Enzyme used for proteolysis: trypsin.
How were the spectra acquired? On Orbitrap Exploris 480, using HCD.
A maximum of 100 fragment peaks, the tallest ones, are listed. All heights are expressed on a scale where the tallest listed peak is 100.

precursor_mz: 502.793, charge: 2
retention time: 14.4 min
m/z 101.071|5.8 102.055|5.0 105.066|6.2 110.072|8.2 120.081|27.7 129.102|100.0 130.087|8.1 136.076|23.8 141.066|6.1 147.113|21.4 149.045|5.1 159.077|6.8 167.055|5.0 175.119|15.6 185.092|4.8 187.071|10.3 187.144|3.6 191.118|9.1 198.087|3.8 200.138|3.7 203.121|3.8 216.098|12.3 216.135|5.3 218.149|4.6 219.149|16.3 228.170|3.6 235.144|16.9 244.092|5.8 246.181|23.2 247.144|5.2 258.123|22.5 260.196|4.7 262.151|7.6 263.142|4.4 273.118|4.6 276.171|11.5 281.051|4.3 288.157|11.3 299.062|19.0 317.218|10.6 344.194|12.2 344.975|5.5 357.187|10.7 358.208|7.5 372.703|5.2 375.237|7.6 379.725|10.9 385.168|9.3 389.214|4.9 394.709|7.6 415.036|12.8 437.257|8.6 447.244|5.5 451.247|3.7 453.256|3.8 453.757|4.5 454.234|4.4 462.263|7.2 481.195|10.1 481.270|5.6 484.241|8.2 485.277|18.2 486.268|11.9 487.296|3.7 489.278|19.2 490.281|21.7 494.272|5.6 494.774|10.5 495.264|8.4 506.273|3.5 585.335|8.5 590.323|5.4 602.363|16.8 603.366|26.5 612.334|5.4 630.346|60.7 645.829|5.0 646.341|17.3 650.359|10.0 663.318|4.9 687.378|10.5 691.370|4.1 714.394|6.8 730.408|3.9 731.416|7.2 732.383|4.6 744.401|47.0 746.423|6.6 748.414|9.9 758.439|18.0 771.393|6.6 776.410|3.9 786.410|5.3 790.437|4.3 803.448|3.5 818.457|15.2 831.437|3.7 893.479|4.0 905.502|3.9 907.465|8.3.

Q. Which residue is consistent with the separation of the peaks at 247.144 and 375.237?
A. The observed gap, 128.093, agrees with the residue mass of lysine (K), 128.095.

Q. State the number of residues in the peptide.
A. Number of residues: 9.

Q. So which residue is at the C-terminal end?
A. Lysine, written K.

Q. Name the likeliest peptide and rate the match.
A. VFKPTDAVK
ID confidence: secure
Other possibilities: -

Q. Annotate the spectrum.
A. 120.081 = F immonium, 129.102 = y1-H2O, 130.087 = y1-NH3, 147.113 = y1, 219.149 = a2, 228.170 = y2-H2O, 246.181 = y2, 247.144 = b2, 317.218 = y3, 358.208 = b3-NH3, 375.237 = b3, 379.725 = y7^2+, 385.168 = internal PTDA, 453.256 = y8^2+, 484.241 = internal PTDAV, 494.272 = parent-NH3^2+, 612.334 = y6-H2O, 630.346 = y6, 758.439 = y7, 905.502 = y8

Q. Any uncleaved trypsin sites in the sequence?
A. Zero missed sites.

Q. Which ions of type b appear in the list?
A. b2 and b3.

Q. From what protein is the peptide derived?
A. Nitric oxide dioxygenase (Celly_1376, F0RHT9, Cellulophaga lytica), residues 104 to 112.

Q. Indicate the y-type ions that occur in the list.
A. y1, y2, y3, y6, y7 and y8.